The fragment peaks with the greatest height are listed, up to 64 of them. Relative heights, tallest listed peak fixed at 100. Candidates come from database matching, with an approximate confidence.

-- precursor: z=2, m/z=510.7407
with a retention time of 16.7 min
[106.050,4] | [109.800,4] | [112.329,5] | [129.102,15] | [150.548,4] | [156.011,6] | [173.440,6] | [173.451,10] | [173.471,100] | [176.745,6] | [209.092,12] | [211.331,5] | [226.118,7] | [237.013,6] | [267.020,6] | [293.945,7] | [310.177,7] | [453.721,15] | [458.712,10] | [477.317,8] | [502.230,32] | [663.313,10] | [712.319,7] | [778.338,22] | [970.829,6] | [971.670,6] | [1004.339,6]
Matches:
1. NKDSEHYK - 99%
Calculated mass: 1019.4672 Da
Precursor mass error: -0.4 ppm
Matched intensity: 33%
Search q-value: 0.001
Fragment ions:
[106.050,4] unknown | [109.800,4] unknown | [112.329,5] unknown | [129.102,15] y1-H2O | [150.548,4] unknown | [156.011,6] unknown | [173.440,6] unknown | [173.451,10] unknown | [173.471,100] unknown | [176.745,6] unknown | [209.092,12] unknown | [211.331,5] unknown | [226.118,7] b2-NH3 | [237.013,6] unknown | [267.020,6] unknown | [293.945,7] unknown | [310.177,7] y2 | [453.721,15] y7++ | [458.712,10] unknown | [477.317,8] unknown | [502.230,32] prec-NH3++ | [663.313,10] y5 | [712.319,7] unknown | [778.338,22] y6 | [970.829,6] unknown | [971.670,6] unknown | [1004.339,6] unknown

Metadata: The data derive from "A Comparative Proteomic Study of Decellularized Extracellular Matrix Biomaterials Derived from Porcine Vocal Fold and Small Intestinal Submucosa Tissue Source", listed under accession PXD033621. The sample material stems from Sus scrofa. Experimental condition: material: vocal fold; treatment: native (not decellularized). Proteolysis was carried out with trypsin. Instrument used: Orbitrap Fusion.